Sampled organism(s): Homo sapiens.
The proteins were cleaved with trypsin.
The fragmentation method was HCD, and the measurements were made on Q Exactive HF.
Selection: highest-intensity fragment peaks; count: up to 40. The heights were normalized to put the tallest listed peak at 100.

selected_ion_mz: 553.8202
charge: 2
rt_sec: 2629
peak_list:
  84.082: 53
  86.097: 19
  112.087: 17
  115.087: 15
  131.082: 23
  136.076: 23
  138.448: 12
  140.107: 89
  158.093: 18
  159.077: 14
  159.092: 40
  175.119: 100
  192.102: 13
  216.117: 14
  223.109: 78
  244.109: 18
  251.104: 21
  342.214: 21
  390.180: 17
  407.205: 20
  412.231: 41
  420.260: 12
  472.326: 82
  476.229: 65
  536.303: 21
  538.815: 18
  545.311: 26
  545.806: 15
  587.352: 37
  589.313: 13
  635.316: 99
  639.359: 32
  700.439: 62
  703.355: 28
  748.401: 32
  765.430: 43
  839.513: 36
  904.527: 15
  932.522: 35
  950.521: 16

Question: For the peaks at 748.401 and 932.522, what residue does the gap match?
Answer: With a residue mass of 184.121, lysine (K) with propionylation matches the gap of 184.121.

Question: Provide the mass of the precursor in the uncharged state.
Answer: By the relation M = (m/z − 1.00728) × 2, M is 1105.626 Da.

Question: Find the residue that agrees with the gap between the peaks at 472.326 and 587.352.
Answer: Gap of 115.026 observed, consistent with residue mass 115.027 for aspartate (D).

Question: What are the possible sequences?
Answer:
1) SYRLDIK[Propionyl]R [highly likely, 90%]

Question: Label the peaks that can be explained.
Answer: 86.10 is immonium L/I | 112.09 is immonium R-17 | 136.08 is immonium Y | 158.09 is y_1-17 | 175.12 is y_1 | 223.11 is a_2 | 251.10 is b_2 | 342.21 is y_2-17 | 390.18 is b_3-17 | 407.21 is b_3 | 420.26 is y_6-17^2 | 472.33 is y_3 | 545.31 is precursor-17^2 | 587.35 is y_4 | 635.32 is b_5 | 700.44 is y_5 | 748.40 is b_6 | 839.51 is y_6-17 | 904.53 is a_7 | 932.52 is b_7

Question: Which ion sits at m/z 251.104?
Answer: m/z 251.104 is assigned as b_2, that is, the first 2 residues (SY), charge 1+.

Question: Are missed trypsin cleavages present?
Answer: 1 left uncut: after R3.

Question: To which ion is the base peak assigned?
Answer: m/z 175.119 is labelled y_1, which refers to the last residue (R), charge 1+.

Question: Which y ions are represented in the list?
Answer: y1, y3, y4 and y5.